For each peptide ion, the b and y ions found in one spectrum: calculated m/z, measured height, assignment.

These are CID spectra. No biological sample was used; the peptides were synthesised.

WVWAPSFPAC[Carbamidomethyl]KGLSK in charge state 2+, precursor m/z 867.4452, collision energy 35
286.155  0.04 (b2)
347.229  0.01 (y3)
382.210  0.01 (y7^2+)
404.250  0.02 (y4)
472.234  0.10 (b3)
504.271  0.01 (y9^2+)
532.345  0.02 (y5)
543.271  0.23 (b4)
547.787  0.01 (y10^2+)
596.313  0.17 (y11^2+)
631.832  0.09 (y12^2+)
640.324  0.01 (b5)
692.376  0.03 (y6)
694.334  0.01 (b12^2+)
724.871  0.45 (y13^2+)
727.356  0.01 (b6)
763.413  0.02 (y7)
774.406  0.04 (y14^2+)
794.392  0.03 (b14^2+)
860.466  0.11 (y8)
874.425  0.01 (b7)
971.477  0.01 (b8)
1007.534  0.05 (y9)
1042.515  0.01 (b9)
1094.566  0.04 (y10)
1191.619  1.00 (y11)
1202.545  0.01 (b10)
1262.656  0.19 (y12)
1330.640  0.02 (b11)
1387.662  0.01 (b12)
1448.735  0.08 (y13)
1500.746  0.02 (b13)
1547.804  0.01 (y14)
1587.778  0.01 (b14)

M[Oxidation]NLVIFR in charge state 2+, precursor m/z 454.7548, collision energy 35
175.119  0.08 (y1)
262.086  0.45 (b2)
322.187  0.39 (y2)
324.216  0.02 (y5^2+)
375.170  0.73 (b3)
381.237  0.02 (y6^2+)
435.271  0.87 (y3)
474.238  0.33 (b4)
534.340  1.00 (y4)
587.322  0.14 (b5)
647.424  0.41 (y5)
734.391  0.06 (b6)
761.467  0.07 (y6)

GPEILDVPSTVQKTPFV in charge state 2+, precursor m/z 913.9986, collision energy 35
265.155  0.01 (y2)
284.124  0.02 (b3)
362.207  0.18 (y3)
397.208  0.03 (b4)
460.266  0.01 (y8^2+)
463.255  0.04 (y4)
510.292  0.04 (b5)
552.308  0.01 (y10^2+)
591.350  0.08 (y5)
625.319  0.08 (b6)
659.356  0.01 (y12^2+)
715.898  0.01 (y13^2+)
719.409  0.08 (y6)
724.388  0.41 (b7)
733.398  0.03 (b14^2+)
781.925  0.02 (b15^2+)
818.477  0.04 (y7)
821.440  0.02 (b8)
855.459  0.10 (b16^2+)
885.488  0.02 (y16^2+)
919.525  0.01 (y8)
1006.557  0.02 (y9)
1009.520  0.02 (b10)
1103.609  1.00 (y10)
1108.589  0.07 (b11)
1202.678  0.16 (y11)
1236.647  0.06 (b12)
1317.705  0.11 (y12)
1364.742  0.07 (b13)
1430.789  0.11 (y13)
1465.790  0.41 (b14)
1543.873  0.01 (y14)
1562.842  0.01 (b15)
1672.916  0.01 (y15)
1709.911  0.01 (b16)

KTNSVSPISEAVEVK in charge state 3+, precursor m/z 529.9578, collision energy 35
172.600  0.01 (b3^2+)
188.116  0.01 (y3^2+)
216.116  0.01 (b4^2+)
230.150  0.01 (b2)
237.650  0.01 (y4^2+)
246.181  0.11 (y2)
265.650  0.02 (b5^2+)
273.168  0.01 (y5^2+)
309.166  0.04 (b6^2+)
337.690  0.04 (y6^2+)
344.193  0.05 (b3)
357.693  0.32 (b7^2+)
375.224  0.17 (y3)
381.206  0.51 (y7^2+)
414.235  0.25 (b8^2+)
431.225  0.03 (b4)
437.748  0.03 (y8^2+)
457.751  0.20 (b9^2+)
474.292  0.37 (y4)
486.274  0.53 (y9^2+)
522.272  0.10 (b10^2+)
529.790  0.01 (y10^2+)
530.293  0.01 (b5)
545.329  0.37 (y5)
557.791  0.22 (b11^2+)
579.324  0.02 (y11^2+)
607.325  0.19 (b12^2+)
617.325  0.41 (b6)
622.840  0.02 (y12^2+)
674.372  0.26 (y6)
679.862  0.04 (y13^2+)
714.378  0.06 (b7)
721.380  0.22 (b14^2+)
730.386  0.02 (y14^2+)
761.404  1.00 (y7)
827.462  0.30 (b8)
874.488  0.08 (y8)
914.494  0.04 (b9)
971.541  0.05 (y9)
1043.537  0.01 (b10)
1058.573  0.02 (y10)
1114.574  0.01 (b11)
1157.641  0.01 (y11)
1213.642  0.01 (b12)
1342.685  0.01 (b13)

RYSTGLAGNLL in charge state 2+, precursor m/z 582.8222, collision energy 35
245.186  0.03 (y2)
283.140  0.01 (b5^2+)
320.172  0.01 (b2)
359.229  0.01 (y3)
375.201  0.01 (b7^2+)
403.711  0.01 (b8^2+)
407.204  0.01 (b3)
416.250  0.03 (y4)
460.733  0.06 (b9^2+)
487.287  0.05 (y5)
517.275  1.00 (b10^2+)
565.273  0.06 (b5)
600.372  0.01 (y6)
657.393  0.01 (y7)
678.357  0.10 (b6)
749.394  0.10 (b7)
758.441  0.01 (y8)
806.416  0.02 (b8)
845.473  0.01 (y9)
920.458  0.10 (b9)
1008.536  0.01 (y10)
1033.542  0.02 (b10)

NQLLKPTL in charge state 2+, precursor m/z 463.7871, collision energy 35
132.102  0.02 (y1)
233.150  0.03 (y2)
243.109  0.70 (b2)
286.194  0.01 (y5^2+)
299.190  0.01 (b5^2+)
330.202  0.34 (y3)
347.716  0.01 (b6^2+)
356.193  0.61 (b3)
398.240  0.41 (b7^2+)
406.766  0.10 (y7^2+)
458.297  0.22 (y4)
469.277  0.12 (b4)
571.381  0.68 (y5)
597.372  0.08 (b5)
684.465  1.00 (y6)
694.425  0.01 (b6)
795.472  0.20 (b7)
812.524  0.01 (y7)

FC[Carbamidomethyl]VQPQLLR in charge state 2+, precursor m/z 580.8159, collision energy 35
175.119  0.02 (y1)
265.176  0.01 (y4^2+)
288.203  0.05 (y2)
308.106  0.46 (b2)
401.287  0.04 (y3)
407.175  0.25 (b3)
427.266  0.01 (y7^2+)
507.282  0.10 (y8^2+)
529.346  0.02 (y4)
535.233  0.36 (b4)
626.398  1.00 (y5)
632.286  0.01 (b5)
754.457  0.53 (y6)
760.345  0.02 (b6)
853.525  0.70 (y7)
873.429  0.05 (b7)
986.513  0.06 (b8)
1013.556  0.01 (y8)

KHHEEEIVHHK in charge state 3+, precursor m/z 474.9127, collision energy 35
147.113  0.02 (y1)
202.114  0.01 (b3^2+)
211.119  0.01 (y3^2+)
260.653  0.01 (y4^2+)
266.161  0.08 (b2)
284.172  0.02 (y2)
317.195  0.02 (y5^2+)
331.156  0.02 (b5^2+)
381.716  0.03 (y6^2+)
395.678  0.07 (b6^2+)
403.220  0.04 (b3)
421.231  0.04 (y3)
446.238  0.05 (y7^2+)
452.220  0.14 (b7^2+)
501.754  0.09 (b8^2+)
510.759  0.05 (y8^2+)
520.299  0.07 (y4)
532.263  0.05 (b4)
570.283  0.14 (b9^2+)
579.289  0.17 (y9^2+)
633.383  0.04 (y5)
638.813  0.49 (b10^2+)
647.818  1.00 (y10^2+)
661.305  0.01 (b5)
762.426  0.01 (y6)
790.348  0.02 (b6)
891.468  0.01 (y7)
903.432  0.01 (b7)
1002.500  0.01 (b8)
1020.511  0.01 (y8)
1139.559  0.01 (b9)

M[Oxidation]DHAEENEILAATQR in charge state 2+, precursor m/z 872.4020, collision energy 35
263.070  0.02 (b2)
303.178  0.09 (y2)
400.129  0.27 (b3)
404.225  0.65 (y3)
422.151  0.12 (b7^2+)
451.259  0.08 (y8^2+)
471.166  0.19 (b4)
475.262  0.72 (y4)
486.672  0.07 (b8^2+)
508.280  0.09 (y9^2+)
543.214  0.11 (b9^2+)
546.299  0.92 (y5)
600.208  0.86 (b5)
635.274  0.10 (b11^2+)
659.383  1.00 (y6)
670.793  0.19 (b12^2+)
672.841  0.08 (y12^2+)
729.251  0.37 (b6)
772.468  0.69 (y7)
785.346  0.14 (b14^2+)
843.294  0.52 (b7)
901.510  0.26 (y8)
972.336  0.17 (b8)
1015.553  0.37 (y9)
1085.420  0.45 (b9)
1144.596  0.35 (y10)
1198.505  0.39 (b10)
1269.542  0.20 (b11)
1273.638  0.32 (y11)
1340.579  0.12 (b12)
1344.675  0.36 (y12)
1441.626  0.04 (b13)
1596.761  0.01 (y14)

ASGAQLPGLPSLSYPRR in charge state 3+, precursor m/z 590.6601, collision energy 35
166.114  0.01 (y2^2+)
175.119  0.01 (y1)
216.098  0.01 (b3)
287.135  0.03 (b4)
296.172  0.01 (y4^2+)
331.220  0.01 (y2)
339.688  0.01 (y5^2+)
396.230  0.01 (y6^2+)
415.194  0.03 (b5)
428.273  0.01 (y3)
488.272  0.03 (y8^2+)
528.278  0.11 (b6)
544.814  0.01 (y9^2+)
573.325  0.08 (y10^2+)
621.851  1.00 (y11^2+)
625.330  0.01 (b7)
678.368  0.30 (y5)
678.393  0.30 (y12^2+)
682.352  0.02 (b8)
742.423  0.29 (y13^2+)
777.941  0.02 (y14^2+)
791.452  0.01 (y6)
795.436  0.01 (b9)
798.431  0.01 (b16^2+)
806.452  0.12 (y15^2+)
849.968  0.01 (y16^2+)
878.484  0.01 (y7)
892.489  0.01 (b10)
975.537  0.01 (y8)
979.521  0.01 (b11)
1179.637  0.01 (b13)